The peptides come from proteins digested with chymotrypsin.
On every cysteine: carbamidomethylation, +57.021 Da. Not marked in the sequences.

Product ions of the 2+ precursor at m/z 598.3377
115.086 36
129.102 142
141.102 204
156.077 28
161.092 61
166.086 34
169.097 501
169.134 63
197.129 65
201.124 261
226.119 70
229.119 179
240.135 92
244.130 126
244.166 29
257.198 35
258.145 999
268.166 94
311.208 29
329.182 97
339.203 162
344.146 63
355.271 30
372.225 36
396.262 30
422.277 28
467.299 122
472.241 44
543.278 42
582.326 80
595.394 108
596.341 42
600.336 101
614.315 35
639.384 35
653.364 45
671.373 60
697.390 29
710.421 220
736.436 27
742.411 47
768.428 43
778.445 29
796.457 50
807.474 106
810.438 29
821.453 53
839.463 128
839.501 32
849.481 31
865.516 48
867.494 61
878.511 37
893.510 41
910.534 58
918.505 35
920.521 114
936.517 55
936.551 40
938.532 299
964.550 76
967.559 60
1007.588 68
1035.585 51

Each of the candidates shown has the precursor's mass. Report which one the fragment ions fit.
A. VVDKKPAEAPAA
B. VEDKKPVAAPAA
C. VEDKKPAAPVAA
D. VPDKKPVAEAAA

VEDKKPVAAPAA, candidate B. Looking at matched b and y ions, we get 6 for A, 14 for B, 12 for C and 4 for D.

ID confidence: very high
Assigned peaks: 258.145 is y3; 169.097 is int AP; 938.532 is b9; 201.124 is a2; 141.102 is int AP-CO; 229.119 is b2; 339.203 is int PVAA; 244.130 is int DK; 920.521 is b9-H2O; 600.336 is b5; 329.182 is y4; 268.166 is int PVA; 240.135 is y3-H2O; 582.326 is b5-H2O; 1007.588 is a10; 197.129 is int PV; 169.134 is int PV-CO; 344.146 is b3; 161.092 is y2; 867.494 is b8; 967.559 is y10; 910.534 is a9; 1035.585 is b10; 796.457 is b7; 472.241 is b4; 596.341 is y7; 372.225 is int DKK; 257.198 is int KK; 839.501 is a8; 849.481 is b8-H2O; 396.262 is int KPVA; 778.445 is b7-H2O; 697.390 is b6